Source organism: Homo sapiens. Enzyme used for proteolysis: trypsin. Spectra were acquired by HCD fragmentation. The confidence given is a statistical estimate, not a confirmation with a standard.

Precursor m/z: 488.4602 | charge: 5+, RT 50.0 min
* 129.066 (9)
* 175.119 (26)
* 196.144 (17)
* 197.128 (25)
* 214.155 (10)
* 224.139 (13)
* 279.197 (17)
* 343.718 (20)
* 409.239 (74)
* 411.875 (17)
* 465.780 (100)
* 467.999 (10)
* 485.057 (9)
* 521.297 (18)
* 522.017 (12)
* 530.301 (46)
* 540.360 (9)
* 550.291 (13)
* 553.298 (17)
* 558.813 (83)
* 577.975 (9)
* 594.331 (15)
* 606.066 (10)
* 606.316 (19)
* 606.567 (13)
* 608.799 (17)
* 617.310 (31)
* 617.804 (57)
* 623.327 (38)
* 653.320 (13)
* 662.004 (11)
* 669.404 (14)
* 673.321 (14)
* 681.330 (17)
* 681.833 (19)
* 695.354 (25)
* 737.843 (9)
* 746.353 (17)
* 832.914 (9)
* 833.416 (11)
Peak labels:
y1 +R 175.119
y4++ +LIR 279.197
y5++ +E 343.718
y6++ +M 409.239
y7++ +L 465.780
y8++ +E 530.301
y9++ +G 558.813
y10++ +A 594.331
y15+++ 623.327
y17+++ +TD 695.354
y4-NH3 540.360
y5-NH3 669.404
y8-H2O++ 521.297
b2-H2O 224.139
b5-H2O 553.298
b10-H2O++ 617.310
b10-NH3++ 617.804
b11-NH3++ 653.320
b12-NH3++ 681.833
b13-NH3++ 746.353
a2 214.155
precursor-NH3^5 485.057
internal-AG 129.066
Possible identities:
#1 QIITDHRWSNAGELMELIRR [99%]
PTMs: none; Formula: C105H172N34O31S; Mass error: -0.1 ppm; Intensity explained: 74%; Bonds covered: 10 of 19; Protein: Translation initiation factor eIF2B subunit beta (EIF2B2, P49770); Protein positions: 44-63; Measured neutral mass: 2437.265 Da; Residues the ladder does not order: Q1-I3, T4-D5, H6-N10, L17-R19